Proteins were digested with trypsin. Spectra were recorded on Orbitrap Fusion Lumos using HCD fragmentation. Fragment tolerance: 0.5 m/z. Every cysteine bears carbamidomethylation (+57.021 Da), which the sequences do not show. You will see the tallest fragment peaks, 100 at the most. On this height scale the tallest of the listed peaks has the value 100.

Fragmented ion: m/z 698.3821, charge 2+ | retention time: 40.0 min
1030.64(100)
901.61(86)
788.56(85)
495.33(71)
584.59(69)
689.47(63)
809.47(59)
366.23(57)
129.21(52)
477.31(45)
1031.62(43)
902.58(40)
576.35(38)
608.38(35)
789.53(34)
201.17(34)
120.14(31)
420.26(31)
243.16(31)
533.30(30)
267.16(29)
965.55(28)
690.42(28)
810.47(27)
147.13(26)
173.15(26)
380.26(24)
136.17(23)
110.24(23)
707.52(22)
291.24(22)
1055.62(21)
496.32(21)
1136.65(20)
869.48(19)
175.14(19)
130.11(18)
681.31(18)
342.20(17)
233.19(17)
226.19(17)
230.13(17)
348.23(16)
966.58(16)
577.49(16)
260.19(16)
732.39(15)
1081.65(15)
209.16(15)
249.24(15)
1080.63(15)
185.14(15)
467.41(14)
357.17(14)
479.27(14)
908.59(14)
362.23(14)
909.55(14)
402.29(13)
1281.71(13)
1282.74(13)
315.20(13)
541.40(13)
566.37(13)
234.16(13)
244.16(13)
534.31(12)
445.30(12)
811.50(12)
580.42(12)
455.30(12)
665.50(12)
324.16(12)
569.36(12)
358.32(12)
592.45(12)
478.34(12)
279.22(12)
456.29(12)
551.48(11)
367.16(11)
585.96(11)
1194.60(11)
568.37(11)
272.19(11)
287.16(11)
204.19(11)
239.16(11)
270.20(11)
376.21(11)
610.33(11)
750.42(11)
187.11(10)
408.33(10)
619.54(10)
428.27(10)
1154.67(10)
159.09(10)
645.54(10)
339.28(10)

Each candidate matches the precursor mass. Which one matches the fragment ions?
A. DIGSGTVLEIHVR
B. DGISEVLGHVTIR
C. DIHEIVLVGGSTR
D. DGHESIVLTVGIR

Answer: C

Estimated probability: 0.99
Labelled peaks:
| m/z | ion |
|---|---|
| 110.24 | immonium H |
| 175.14 | y1 |
| 201.17 | a2 |
| 348.23 | b3-H2O |
| 366.23 | b3 |
| 367.16 | b3 isotope |
| 402.29 | y4-H2O |
| 420.26 | y4 |
| 477.31 | y5 |
| 478.34 | y5 isotope |
| 495.33 | b4 |
| 496.32 | b4 isotope |
| 576.35 | y6 |
| 577.49 | y6 isotope |
| 580.42 | a5 |
| 584.59 | y11++ |
| 608.38 | b5 |
| 707.52 | b6 |
| 788.56 | y8 |
| 789.53 | y8 isotope |
| 901.61 | y9 |
| 902.58 | y9 isotope |
| 1030.64 | y10 |
| 1031.62 | y10 isotope |